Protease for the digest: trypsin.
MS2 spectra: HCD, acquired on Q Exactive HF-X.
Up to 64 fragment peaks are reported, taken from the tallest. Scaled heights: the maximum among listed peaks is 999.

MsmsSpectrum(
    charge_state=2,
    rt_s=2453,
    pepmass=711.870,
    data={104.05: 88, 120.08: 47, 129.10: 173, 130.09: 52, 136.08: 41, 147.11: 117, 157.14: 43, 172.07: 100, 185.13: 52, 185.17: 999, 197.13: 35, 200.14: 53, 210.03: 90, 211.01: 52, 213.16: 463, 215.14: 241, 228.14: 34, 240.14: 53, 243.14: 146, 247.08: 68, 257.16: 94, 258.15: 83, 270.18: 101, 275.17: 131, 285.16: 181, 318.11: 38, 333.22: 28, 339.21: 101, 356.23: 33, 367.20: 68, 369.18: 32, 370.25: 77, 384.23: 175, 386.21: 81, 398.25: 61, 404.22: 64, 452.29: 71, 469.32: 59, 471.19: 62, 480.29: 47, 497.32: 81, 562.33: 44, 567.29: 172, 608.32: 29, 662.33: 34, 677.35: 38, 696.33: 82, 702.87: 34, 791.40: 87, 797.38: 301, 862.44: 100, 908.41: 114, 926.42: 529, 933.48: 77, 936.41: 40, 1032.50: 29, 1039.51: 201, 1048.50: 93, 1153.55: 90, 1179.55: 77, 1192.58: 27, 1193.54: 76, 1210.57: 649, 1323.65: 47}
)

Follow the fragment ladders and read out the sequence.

The precursor sits at m/z 711.870 with charge 2+, so the neutral mass is 1421.725 Da.

y ladder as read from the C-terminus, with water plus a proton (19.018) as the base:
y1 147.11: +128.09 = K
y2 275.17: +128.06 = Q
y3 404.22: +129.05 = E
y4 567.29: +163.07 = Y
y5 696.33: +129.04 = E
y6 797.38: +101.05 = T
y7 926.42: +129.04 = E
y8 1039.51: +113.09 = L/I
y9 1153.55: +114.04 = N
y10 1210.57: +57.02 = G
y11 1323.65: +113.08 = L/I
Interval from the last y ion to the full peptide (MH+): 99.08 = V

Series: b; read from: N-terminus; start: a proton (1.007):
b2 213.16: +212.15 = perhaps L/I + V (order unknown)
b3 270.18: +57.02 = G
b4 384.23: +114.05 = N
b5 497.32: +113.09 = L/I

Peptide match VLGNIETEYEQK; calc. mass 1421.704 Da. The mass differences alone cannot distinguish L from I.

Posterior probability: 99%
Matched peaks: a2 = 185.17, y10 = 1210.57, y7 = 926.42, b2 = 213.16, y6 = 797.38, internal-IE-28 = 215.14, y8 = 1039.51, internal-LGN = 285.16, b4 = 384.23, y1-18 = 129.10, y4 = 567.29, internal-IE = 243.14, y2 = 275.17, y1 = 147.11, y7-18 = 908.41, b3 = 270.18, internal-GN = 172.07, y2-18 = 257.16, y9 = 1153.55, y2-17 = 258.15, y5 = 696.33, b5 = 497.32, y3-18 = 386.21, y10-17 = 1193.54, b4-17 = 367.20, y3 = 404.22, internal-LGNI = 398.25, a5 = 469.32, internal-NI-28 = 200.14, y1-17 = 130.09, b5-17 = 480.29, y11 = 1323.65, imm Y = 136.08, internal-NI = 228.14, p-18^2+ = 702.87, y11^2+ = 662.33, a4 = 356.23